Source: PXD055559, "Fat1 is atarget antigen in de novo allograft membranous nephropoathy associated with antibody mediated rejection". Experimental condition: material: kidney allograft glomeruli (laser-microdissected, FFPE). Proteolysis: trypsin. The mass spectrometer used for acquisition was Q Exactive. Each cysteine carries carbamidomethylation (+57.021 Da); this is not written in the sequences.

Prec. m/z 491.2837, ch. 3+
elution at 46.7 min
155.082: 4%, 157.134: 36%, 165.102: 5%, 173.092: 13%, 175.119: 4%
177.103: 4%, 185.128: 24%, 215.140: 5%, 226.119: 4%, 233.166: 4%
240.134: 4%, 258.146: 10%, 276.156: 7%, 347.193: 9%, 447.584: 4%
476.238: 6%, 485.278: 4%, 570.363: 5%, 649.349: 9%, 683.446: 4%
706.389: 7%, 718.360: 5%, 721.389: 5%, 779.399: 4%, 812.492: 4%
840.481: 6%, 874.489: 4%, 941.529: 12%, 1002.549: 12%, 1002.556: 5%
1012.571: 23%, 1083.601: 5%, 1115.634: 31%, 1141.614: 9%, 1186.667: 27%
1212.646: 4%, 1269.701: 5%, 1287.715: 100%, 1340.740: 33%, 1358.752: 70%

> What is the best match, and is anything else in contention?
LATALQK(+28.03)LEEAEK [very likely, 90%]

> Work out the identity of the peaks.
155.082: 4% internal-AT-H2O, 157.134: 36% a2, 165.102: 5% ?, 173.092: 13% internal-AT, 175.119: 4% ?
177.103: 4% ?, 185.128: 24% b2, 215.140: 5% ?, 226.119: 4% ?, 233.166: 4% ?
240.134: 4% ?, 258.146: 10% y2-H2O, 276.156: 7% y2, 347.193: 9% y3, 447.584: 4% ?
476.238: 6% y4, 485.278: 4% parent-H2O+++, 570.363: 5% ?, 649.349: 9% ?, 683.446: 4% ?
706.389: 7% ?, 718.360: 5% y6, 721.389: 5% ?, 779.399: 4% ?, 812.492: 4% ?
840.481: 6% ?, 874.489: 4% y7, 941.529: 12% ?, 1002.549: 12% y8, 1002.556: 5% ?
1012.571: 23% ?, 1083.601: 5% ?, 1115.634: 31% y9, 1141.614: 9% ?, 1186.667: 27% y10
1212.646: 4% ?, 1269.701: 5% y11-H2O, 1287.715: 100% y11, 1340.740: 33% y12-H2O, 1358.752: 70% y12

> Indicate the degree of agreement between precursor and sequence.
From the calculated m/z, 491.2837, an error of -0.1 ppm follows.

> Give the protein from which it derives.
Tropomyosin beta chain (TPM2, P07951), residues 106 to 118 (not unique: other genes encoding it, 3).

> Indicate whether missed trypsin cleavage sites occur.
The peptide contains none.

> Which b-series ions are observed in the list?
b2.